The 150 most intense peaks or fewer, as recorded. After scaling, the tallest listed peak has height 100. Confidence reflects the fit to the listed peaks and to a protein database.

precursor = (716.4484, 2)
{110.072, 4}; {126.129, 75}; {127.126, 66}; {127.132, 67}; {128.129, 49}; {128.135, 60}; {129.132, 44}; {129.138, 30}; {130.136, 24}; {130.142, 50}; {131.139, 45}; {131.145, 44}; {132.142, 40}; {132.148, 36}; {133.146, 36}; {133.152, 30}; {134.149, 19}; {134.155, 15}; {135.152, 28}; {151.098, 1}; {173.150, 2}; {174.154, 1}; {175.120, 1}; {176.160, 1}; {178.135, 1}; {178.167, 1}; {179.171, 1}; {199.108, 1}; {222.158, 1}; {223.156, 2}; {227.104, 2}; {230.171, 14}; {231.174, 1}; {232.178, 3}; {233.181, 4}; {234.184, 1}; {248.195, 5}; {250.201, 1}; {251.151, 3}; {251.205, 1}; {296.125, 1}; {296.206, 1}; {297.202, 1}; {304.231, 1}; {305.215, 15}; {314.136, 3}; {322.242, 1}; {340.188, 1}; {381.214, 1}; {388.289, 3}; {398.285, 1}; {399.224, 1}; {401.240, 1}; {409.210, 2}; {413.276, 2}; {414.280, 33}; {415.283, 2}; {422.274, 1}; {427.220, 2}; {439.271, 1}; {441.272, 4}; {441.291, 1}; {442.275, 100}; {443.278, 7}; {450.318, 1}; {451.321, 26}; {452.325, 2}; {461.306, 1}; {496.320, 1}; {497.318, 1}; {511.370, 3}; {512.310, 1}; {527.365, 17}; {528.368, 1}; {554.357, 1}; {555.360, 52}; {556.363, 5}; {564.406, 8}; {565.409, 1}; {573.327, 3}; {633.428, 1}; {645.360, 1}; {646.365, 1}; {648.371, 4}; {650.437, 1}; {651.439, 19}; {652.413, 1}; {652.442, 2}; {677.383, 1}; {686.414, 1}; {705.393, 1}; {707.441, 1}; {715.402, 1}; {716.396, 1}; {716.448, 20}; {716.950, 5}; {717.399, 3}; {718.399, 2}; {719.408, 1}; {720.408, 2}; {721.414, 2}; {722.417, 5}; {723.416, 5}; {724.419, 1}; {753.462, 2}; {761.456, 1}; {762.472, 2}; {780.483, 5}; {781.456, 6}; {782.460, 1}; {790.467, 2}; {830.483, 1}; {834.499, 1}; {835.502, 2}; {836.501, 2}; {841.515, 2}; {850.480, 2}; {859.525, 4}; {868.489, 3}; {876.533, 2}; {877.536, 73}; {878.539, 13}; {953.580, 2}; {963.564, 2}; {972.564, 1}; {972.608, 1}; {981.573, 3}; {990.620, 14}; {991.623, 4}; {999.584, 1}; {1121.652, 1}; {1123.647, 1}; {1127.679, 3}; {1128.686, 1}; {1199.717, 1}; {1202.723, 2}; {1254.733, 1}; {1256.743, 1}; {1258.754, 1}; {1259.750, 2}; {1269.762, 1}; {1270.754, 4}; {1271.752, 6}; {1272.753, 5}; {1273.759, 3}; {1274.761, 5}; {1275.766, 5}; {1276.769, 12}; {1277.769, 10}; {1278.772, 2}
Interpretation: (+304.21)-HLPESLK(+304.21) [high, 99%]
Calculated mass: 1430.8742 Da
Share of listed intensity explained: 87%
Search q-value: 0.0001
Protein: Glycine N-acyltransferase-like protein Keg1 (Keg1, Q9DCY0)
Protein positions: 20-26
Taxon: Mus musculus
Neutral mass: 1430.882 Da
Matched peaks: Imm-H = 110.072, reporter = 126.129, reporter = 127.126, reporter = 127.132, reporter = 128.129, reporter = 128.135, reporter = 129.132, reporter = 129.138, reporter = 130.136, reporter = 130.142, reporter = 131.139, reporter = 131.145, reporter = 132.142, reporter = 132.148, reporter = 133.146, reporter = 133.152, reporter = 134.149, reporter = 134.155, reporter = 135.152, internal PE-CO = 199.108, internal PE = 227.104, internal PES-H2O = 296.125, cleaved tag = 305.215, internal PES = 314.136, internal LPE = 340.188, a1 = 414.280, a1 M+1 = 415.283, internal LPES = 427.220, y5^2 = 439.271, b1 = 442.275, b1 M+1 = 443.278, y1 = 451.321, y1 M+1 = 452.325, a2 = 527.365, a2 M+1 = 528.368, b2 = 555.360, b2 M+1 = 556.363, y2 = 564.406, y2 M+1 = 565.409, y3-H2O = 633.428, y3 = 651.439, b3 = 652.413, y3 M+1 = 652.442, p-H2O^2 = 707.441, p^2 = 716.448, p^2 M+1 = 716.950, a4 = 753.462, y4-H2O = 762.472, y4 = 780.483, b4 = 781.456, b4 M+1 = 782.460, b5-H2O = 850.480, y5-H2O = 859.525, b5 = 868.489, y5 = 877.536, y5 M+1 = 878.539, a6 = 953.580, b6-H2O = 963.564, y6-H2O = 972.608, b6 = 981.573, y6 = 990.620, y6 M+1 = 991.623

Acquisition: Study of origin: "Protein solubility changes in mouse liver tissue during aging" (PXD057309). Taxon: Mus musculus. Experimental condition: run type: fraction series; material: liver; fraction: 48. The protease here was trypsin. Precursors were fragmented using HCD; instrument: Orbitrap Exploris 480.